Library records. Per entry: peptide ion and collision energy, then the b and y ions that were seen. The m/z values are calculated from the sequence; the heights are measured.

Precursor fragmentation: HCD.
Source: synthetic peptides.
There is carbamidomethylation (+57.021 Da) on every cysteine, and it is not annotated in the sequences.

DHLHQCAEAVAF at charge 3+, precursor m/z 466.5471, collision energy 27
166.086 | 64 = y1,
237.123 | 18 = y2,
253.093 | 2 = b2,
366.177 | 1 = b3,
396.166 | 4 = b6²⁺,
431.685 | 11 = b7²⁺,
496.206 | 56 = b8²⁺,
503.236 | 2 = b4,
531.725 | 100 = b9²⁺,
536.271 | 1 = y5,
581.259 | 8 = b10²⁺,
616.777 | 2 = b11²⁺,
631.295 | 3 = b5,
791.325 | 1 = b6,
862.362 | 2 = b7,
991.405 | 4 = b8,
1062.442 | 12 = b9

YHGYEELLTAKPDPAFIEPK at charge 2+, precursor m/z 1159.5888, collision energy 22
244.166 | 26 = y2,
301.130 | 5 = b2,
373.208 | 11 = y3,
486.292 | 7 = y4,
521.214 | 6 = b4,
633.361 | 6 = y5,
779.299 | 5 = b6,
801.451 | 100 = y7,
892.384 | 10 = b7,
1005.468 | 24 = b8,
1009.528 | 30 = y18²⁺,
1013.530 | 54 = y9,
1038.010 | 60 = b18²⁺,
1086.536 | 6 = b19²⁺,
1106.515 | 17 = b9,
1141.625 | 27 = y10,
1177.552 | 27 = b10,
1212.662 | 15 = y11,
1305.647 | 28 = b11,
1313.710 | 18 = y12,
1426.794 | 8 = y13,
1517.727 | 67 = b13

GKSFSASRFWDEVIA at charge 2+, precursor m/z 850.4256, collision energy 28
186.124 | 9 = b2,
203.139 | 11 = y2,
273.156 | 3 = b3,
578.293 | 3 = b6,
635.304 | 11 = b11²⁺,
699.826 | 45 = b12²⁺,
749.360 | 100 = b13²⁺,
805.902 | 44 = b14²⁺,
1154.574 | 6 = b10,
1193.595 | 3 = y10,
1269.601 | 4 = b11,
1280.627 | 5 = y11,
1398.644 | 5 = b12,
1427.695 | 4 = y12,
1497.712 | 8 = b13,
1514.727 | 5 = y13

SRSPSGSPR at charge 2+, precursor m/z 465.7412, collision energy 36
175.119 | 100 = y1,
244.140 | 49 = b2,
272.172 | 21 = y2,
300.659 | 42 = y6²⁺,
503.257 | 19 = y5,
600.310 | 85 = y6,
659.311 | 56 = b7,
687.342 | 72 = y7

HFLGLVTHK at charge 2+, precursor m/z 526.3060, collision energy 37
147.113 | 15 = y1,
284.172 | 48 = y2,
285.135 | 100 = b2,
384.724 | 1 = b7²⁺,
385.219 | 39 = y3,
398.219 | 9 = b3,
453.253 | 3 = b8²⁺,
455.240 | 11 = b4,
457.777 | 1 = y8²⁺,
484.288 | 10 = y4,
568.324 | 21 = b5,
597.372 | 4 = y5,
654.393 | 22 = y6,
667.393 | 14 = b6,
767.477 | 41 = y7,
905.499 | 1 = b8,
914.546 | 27 = y8

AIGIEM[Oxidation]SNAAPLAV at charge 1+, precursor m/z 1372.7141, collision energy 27
242.150 | 2 = b3,
355.234 | 3 = b4,
399.260 | 34 = y4,
470.297 | 10 = y5,
484.277 | 5 = b5,
631.312 | 10 = b6,
718.344 | 8 = b7,
742.409 | 2 = y8,
832.387 | 21 = b8,
889.445 | 2 = y9,
903.424 | 70 = b9,
974.461 | 100 = b10,
1018.487 | 1 = y10,
1071.514 | 6 = b11,
1184.598 | 12 = b12,
1188.593 | 2 = y12,
1255.635 | 12 = b13

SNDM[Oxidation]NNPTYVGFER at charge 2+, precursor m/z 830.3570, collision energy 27
175.119 | 6 = y1,
202.082 | 3 = b2,
304.162 | 6 = y2,
317.109 | 7 = b3,
451.230 | 5 = y3,
464.145 | 6 = b4,
484.745 | 1 = y8²⁺,
508.251 | 60 = y4,
541.767 | 1 = y9²⁺,
578.188 | 5 = b5,
607.320 | 39 = y5,
672.306 | 2 = y11²⁺,
692.230 | 13 = b6,
729.820 | 2 = y12²⁺,
770.383 | 18 = y6,
786.841 | 1 = y13²⁺,
789.283 | 1 = b7,
871.431 | 8 = y7,
890.331 | 1 = b8,
968.484 | 100 = y8,
1053.394 | 3 = b9,
1082.526 | 16 = y9,
1152.463 | 3 = b10,
1196.569 | 12 = y10,
1209.484 | 1 = b11,
1343.605 | 2 = y11,
1356.552 | 1 = b12,
1458.632 | 2 = y12

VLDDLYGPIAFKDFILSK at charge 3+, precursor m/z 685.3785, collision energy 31
147.113 | 41 = y1,
213.160 | 66 = b2,
234.145 | 23 = y2,
328.187 | 13 = b3,
347.229 | 9 = y3,
556.298 | 10 = b5,
639.876 | 19 = y11²⁺,
668.387 | 76 = y12²⁺,
722.408 | 15 = y6,
749.919 | 49 = y13²⁺,
806.461 | 18 = y14²⁺,
863.974 | 21 = y15²⁺,
921.488 | 100 = y16²⁺,
978.030 | 17 = y17²⁺,
997.572 | 15 = y8,
1068.609 | 17 = y9,
1278.746 | 11 = y11,
1335.767 | 13 = y12

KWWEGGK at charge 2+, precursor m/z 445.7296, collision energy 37
147.113 | 24 = y1,
204.134 | 20 = y2,
261.156 | 100 = y3,
315.182 | 4 = b2,
390.198 | 57 = y4,
501.261 | 3 = b3,
576.278 | 56 = y5,
630.303 | 1 = b4,
687.325 | 1 = b5,
744.346 | 2 = b6,
762.357 | 31 = y6

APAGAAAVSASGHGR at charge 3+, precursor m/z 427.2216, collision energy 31
169.097 | 31 = b2,
175.119 | 4 = y1,
185.103 | 6 = y3²⁺,
213.614 | 9 = y4²⁺,
232.140 | 8 = y2,
240.134 | 8 = b3,
257.130 | 13 = y5²⁺,
292.649 | 13 = y6²⁺,
297.156 | 18 = b4,
336.165 | 19 = y7²⁺,
368.193 | 15 = b5,
369.199 | 11 = y3,
385.699 | 8 = y8²⁺,
421.217 | 7 = y9²⁺,
426.221 | 39 = y4,
439.230 | 44 = b6,
456.736 | 7 = y10²⁺,
492.254 | 5 = y11²⁺,
510.267 | 22 = b7,
513.253 | 68 = y5,
520.765 | 10 = y12²⁺,
556.284 | 12 = y13²⁺,
584.290 | 42 = y6,
604.810 | 2 = y14²⁺,
609.336 | 7 = b8,
671.322 | 100 = y7,
696.367 | 2 = b9,
770.390 | 29 = y8,
841.427 | 17 = y9,
912.465 | 6 = y10,
1040.523 | 1 = y12

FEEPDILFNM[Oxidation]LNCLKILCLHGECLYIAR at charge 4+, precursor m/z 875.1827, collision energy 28
175.119 | 14 = y1,
246.156 | 4 = y2,
277.118 | 100 = b2,
406.161 | 24 = b3,
522.303 | 6 = y4,
559.774 | 15 = y9²⁺,
616.316 | 3 = y10²⁺,
696.332 | 7 = y11²⁺,
711.697 | 3 = y17³⁺,
731.325 | 4 = b6,
749.392 | 7 = y18³⁺,
752.874 | 10 = y12²⁺,
795.418 | 6 = y6,
798.404 | 7 = y19³⁺,
809.416 | 8 = y13²⁺,
836.418 | 22 = y20³⁺,
873.463 | 10 = y14²⁺,
885.441 | 26 = y21³⁺,
923.135 | 21 = y22³⁺,
924.461 | 15 = y7,
930.005 | 8 = y15²⁺,
960.830 | 3 = y23³⁺,
981.482 | 39 = y8,
999.172 | 6 = y24³⁺,
1010.020 | 6 = y16²⁺,
1031.523 | 18 = y25³⁺,
1067.042 | 15 = y17²⁺,
1118.541 | 21 = y9,
1123.584 | 13 = y18²⁺,
1197.102 | 5 = y19²⁺,
1231.625 | 4 = y10,
1254.123 | 9 = y20²⁺,
1327.657 | 9 = y21²⁺,
1384.199 | 4 = y22²⁺,
1391.656 | 8 = y11,
1504.740 | 8 = y12

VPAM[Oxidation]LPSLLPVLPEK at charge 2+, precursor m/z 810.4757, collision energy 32
147.113 | 9 = y1,
197.128 | 15 = b2,
268.166 | 8 = b3,
276.155 | 6 = y2,
373.208 | 100 = y3,
415.201 | 29 = b4,
486.292 | 17 = y4,
528.285 | 22 = b5,
546.837 | 4 = y10²⁺,
585.361 | 1 = y5,
603.379 | 1 = y11²⁺,
625.338 | 1 = b6,
676.897 | 1 = y12²⁺,
682.413 | 32 = y6,
712.370 | 1 = b7,
760.941 | 14 = y14²⁺,
795.497 | 6 = y7,
825.454 | 7 = b8,
908.582 | 2 = y8,
938.538 | 17 = b9,
995.614 | 3 = y9,
1035.591 | 2 = b10,
1092.666 | 54 = y10,
1134.659 | 4 = b11,
1205.750 | 8 = y11,
1247.743 | 4 = b12,
1352.786 | 2 = y12,
1423.823 | 3 = y13,
1473.839 | 1 = b14,
1520.876 | 1 = y14

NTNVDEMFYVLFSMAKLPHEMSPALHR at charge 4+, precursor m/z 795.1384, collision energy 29
175.119 | 49 = y1,
216.098 | 99 = b2,
330.141 | 14 = b3,
429.209 | 23 = b4,
539.267 | 15 = y9²⁺,
587.793 | 29 = y10²⁺,
593.352 | 22 = y5,
617.983 | 10 = y16³⁺,
644.335 | 25 = y11²⁺,
680.384 | 24 = y6,
708.382 | 17 = y12²⁺,
743.055 | 9 = y19³⁺,
743.901 | 22 = y13²⁺,
809.421 | 27 = y14²⁺,
811.424 | 40 = y7,
852.937 | 87 = y15²⁺,
878.773 | 19 = y22³⁺,
926.471 | 100 = y16²⁺,
940.467 | 20 = y8,
983.013 | 66 = y17²⁺,
988.152 | 16 = y25³⁺,
1032.548 | 32 = y18²⁺,
1077.526 | 13 = y9,
1114.079 | 38 = y19²⁺,
1174.579 | 75 = y10,
1187.614 | 19 = y20²⁺,
1287.663 | 12 = y11,
1375.169 | 11 = y23²⁺,
1377.142 | 10 = b24²⁺